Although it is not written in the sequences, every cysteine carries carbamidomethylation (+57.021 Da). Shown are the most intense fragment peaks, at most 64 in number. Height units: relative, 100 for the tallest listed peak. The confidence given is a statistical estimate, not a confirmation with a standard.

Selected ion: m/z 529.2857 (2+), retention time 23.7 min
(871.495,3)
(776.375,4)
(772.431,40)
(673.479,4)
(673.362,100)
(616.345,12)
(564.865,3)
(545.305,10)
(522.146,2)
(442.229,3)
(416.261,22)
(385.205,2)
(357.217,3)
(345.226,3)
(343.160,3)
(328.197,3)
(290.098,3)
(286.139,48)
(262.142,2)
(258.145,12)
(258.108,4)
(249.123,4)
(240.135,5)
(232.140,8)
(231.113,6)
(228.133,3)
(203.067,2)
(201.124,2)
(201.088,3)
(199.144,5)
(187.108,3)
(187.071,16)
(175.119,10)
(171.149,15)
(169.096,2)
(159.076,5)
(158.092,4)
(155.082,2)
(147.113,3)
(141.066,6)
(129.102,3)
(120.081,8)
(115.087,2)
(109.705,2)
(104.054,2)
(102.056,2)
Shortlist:
  ADVVGAEALGR (confidence 99%)
PTMs: none
Elemental formula: C44H76N14O16
Calculated mass: 1056.5564 Da
Precursor mass error: +0.4 ppm
Share of listed intensity explained: 81%
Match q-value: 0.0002
Order not fixed by the main ion series: A1-D2
Assignments: y1 175.119, y2 232.140, y3 345.226, y4 416.261, y5 545.305, y6 616.345, y7 673.362, y8 772.431, y9 871.495, b2 187.071, b3 286.139, b4 385.205, b5 442.229, y1-17 158.092, y3-17 328.197, a2 159.076, a3 258.145, internal-VV-28 171.149, internal-VV 199.144, internal-AE 201.088, internal-VGA 228.133, internal-GAE 258.108, imm E 102.056

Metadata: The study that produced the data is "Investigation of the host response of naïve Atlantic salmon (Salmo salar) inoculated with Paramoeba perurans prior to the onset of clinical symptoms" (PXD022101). Sample organism: Salmo salar. Experimental condition: material: blood serum. Peptides were generated by digestion with trypsin. Note that the data were acquired on Q Exactive with HCD fragmentation.